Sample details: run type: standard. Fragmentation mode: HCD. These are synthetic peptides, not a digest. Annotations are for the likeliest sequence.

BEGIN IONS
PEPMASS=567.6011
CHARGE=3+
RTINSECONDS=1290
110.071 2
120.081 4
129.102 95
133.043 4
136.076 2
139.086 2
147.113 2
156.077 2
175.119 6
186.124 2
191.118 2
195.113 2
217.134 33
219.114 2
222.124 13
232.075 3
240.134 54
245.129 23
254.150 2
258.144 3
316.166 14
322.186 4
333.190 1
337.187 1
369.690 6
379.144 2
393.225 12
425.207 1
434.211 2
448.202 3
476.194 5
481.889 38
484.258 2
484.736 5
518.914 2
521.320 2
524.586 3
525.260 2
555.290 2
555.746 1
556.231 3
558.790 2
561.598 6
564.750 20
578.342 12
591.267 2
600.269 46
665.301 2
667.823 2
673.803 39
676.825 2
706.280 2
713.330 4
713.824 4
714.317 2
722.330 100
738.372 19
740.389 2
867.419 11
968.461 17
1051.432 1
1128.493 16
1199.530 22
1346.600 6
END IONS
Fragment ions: 120.081 F immonium, 133.043 C(cam) immonium, 175.119 y1, 186.124 int(GK), 191.118 int(FA-28), 217.134 int(PF-28), 219.114 int(FA), 232.075 int(AC[Carbamidomethyl]), 240.134 b2-18, 245.129 int(PF), 258.144 b2, 316.166 int(PFA), 322.186 y2, 337.187 b3-18, 369.690 y6(2+), 379.144 int(FAC[Carbamidomethyl]), 393.225 y3, 425.207 y7-18(2+), 434.211 y7(2+), 476.194 int(PFAC[Carbamidomethyl]), 481.889 y12(3+), 484.258 b4-18, 484.736 y8(2+), 521.320 y4, 524.586 y13(3+), 555.290 b5-18, 555.746 y9-18(2+), 561.598 prec-18(3+), 564.750 y9(2+), 578.342 y5, 591.267 y10-18(2+), 600.269 y10(2+), 673.803 y11(2+), 713.330 y12-18(2+), 722.330 y12(2+), 738.372 y6, 867.419 y7, 968.461 y8, 1128.493 y9, 1199.530 y10, 1346.600 y11
Likeliest peptide: EKPFAC[Carbamidomethyl]TEC[Carbamidomethyl]GKAFR
Assignment confidence: 99%
Modifications: carbamidomethylation on C6 and carbamidomethylation on C9
Precursor mass error: +0.2 ppm
Intensity explained: 78%
Bonds covered: 13 of 13
Measured neutral mass: 1699.781 Da